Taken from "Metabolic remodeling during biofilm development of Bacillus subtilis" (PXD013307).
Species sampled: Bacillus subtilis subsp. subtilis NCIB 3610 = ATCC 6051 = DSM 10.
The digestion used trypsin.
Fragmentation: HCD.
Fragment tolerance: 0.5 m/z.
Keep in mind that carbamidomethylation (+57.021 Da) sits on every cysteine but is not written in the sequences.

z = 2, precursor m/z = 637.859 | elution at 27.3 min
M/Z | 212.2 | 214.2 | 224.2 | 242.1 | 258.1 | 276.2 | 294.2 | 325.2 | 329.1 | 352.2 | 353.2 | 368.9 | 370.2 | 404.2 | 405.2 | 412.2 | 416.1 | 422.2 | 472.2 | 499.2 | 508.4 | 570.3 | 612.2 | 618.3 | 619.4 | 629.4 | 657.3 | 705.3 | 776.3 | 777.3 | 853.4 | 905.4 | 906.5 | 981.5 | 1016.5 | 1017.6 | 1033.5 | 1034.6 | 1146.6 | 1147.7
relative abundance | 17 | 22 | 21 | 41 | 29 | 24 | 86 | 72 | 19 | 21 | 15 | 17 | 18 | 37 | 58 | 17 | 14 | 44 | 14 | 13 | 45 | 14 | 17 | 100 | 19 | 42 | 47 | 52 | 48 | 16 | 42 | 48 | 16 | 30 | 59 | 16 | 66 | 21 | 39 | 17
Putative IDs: {"KIQEASPVQFK": "99%"}
Modified residues: none
Chemical formula: C58H95N15O17
Matched intensity: 71%
Cleavages seen: 8 of 10
Species: Bacillus subtilis
Residues whose order the peaks leave open: P7-V8, F10-K11
Assignments: {"a2": 214.2, "b2-H2O": 224.2, "b2": 242.1, "y2-H2O": 276.2, "y2": 294.2, "b3-H2O": 352.2, "b3": 370.2, "y3-H2O": 404.2, "y3-NH3": 405.2, "y3": 422.2, "b4": 499.2, "b5": 570.3, "y5": 618.3, "y5 iso1": 619.4, "b6": 657.3, "y6": 705.3, "y7": 776.3, "y7 iso1": 777.3, "b8": 853.4, "y8": 905.4, "y8 iso1": 906.5, "b9": 981.5, "y9": 1033.5, "y9 iso1": 1034.6, "y10": 1146.6, "y10 iso1": 1147.7}